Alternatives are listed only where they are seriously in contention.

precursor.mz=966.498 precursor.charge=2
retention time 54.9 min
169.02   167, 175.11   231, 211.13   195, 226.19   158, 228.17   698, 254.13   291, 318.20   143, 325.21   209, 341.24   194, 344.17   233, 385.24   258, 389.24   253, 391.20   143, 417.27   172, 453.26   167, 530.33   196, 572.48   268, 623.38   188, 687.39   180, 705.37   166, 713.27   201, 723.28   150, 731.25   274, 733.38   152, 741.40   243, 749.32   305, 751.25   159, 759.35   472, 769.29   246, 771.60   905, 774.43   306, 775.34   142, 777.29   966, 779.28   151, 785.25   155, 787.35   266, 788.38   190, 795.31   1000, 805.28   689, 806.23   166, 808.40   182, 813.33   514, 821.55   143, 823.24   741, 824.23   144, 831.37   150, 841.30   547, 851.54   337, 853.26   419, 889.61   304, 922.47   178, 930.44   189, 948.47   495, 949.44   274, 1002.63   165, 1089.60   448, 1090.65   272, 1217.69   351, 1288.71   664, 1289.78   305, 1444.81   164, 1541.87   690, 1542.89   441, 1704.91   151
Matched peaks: 175.11 (y1+ +R), 572.48 (y5+), 687.39 (y6+ +D), 774.43 (y7+ +S), 889.61 (y8+ +D), 1002.63 (y9+ +I), 1089.60 (y10+ +S), 1217.69 (y11+ +Q), 1288.71 (y12+ +A), 1444.81 (y14+ +GV), 723.28 (y14++), 1541.87 (y15+ +P), 771.60 (y15++), 1704.91 (y16+ +Y), 853.26 (y16++), 228.17 (b2+ +VQ), 391.20 (b3+ +Y), 930.44 (b9+), 385.24 (y3-NH3+), 211.13 (b2-NH3+), 775.34 (y7+ 13C), 1090.65 (y10+ 13C), 1289.78 (y12+ 13C), 1542.89 (y15+ 13C)
Putative IDs:
* VQYPGVAQSIDSDVANLR (high)
Modifications: none
Elemental formula: C83H134N24O29
Explained intensity: 40%
Bond coverage: 12 of 17
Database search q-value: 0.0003
From protein: ABC1 protein, putative (Tb10.6k15.0390, Q389Y6)
Precursor neutral mass: 1930.981 Da
Stretches of unproven order: V1-Q2, G5-V6, V14-L17

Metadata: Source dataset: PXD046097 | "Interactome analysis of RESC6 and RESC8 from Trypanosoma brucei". In terms of species, the sample is from Trypanosoma brucei. Sample details: strain: procyclic form 29-13; material: mitochondrial extract; extract: streptavidin pulldown of biotinylated proteins; genotype: RESC8-TurboID, RESC14 RNAi. Proteolytic enzyme: trypsin. Which instrument and fragmentation? Orbitrap Fusion Lumos and HCD. MS2 resolution: low (0.5 m/z tolerance).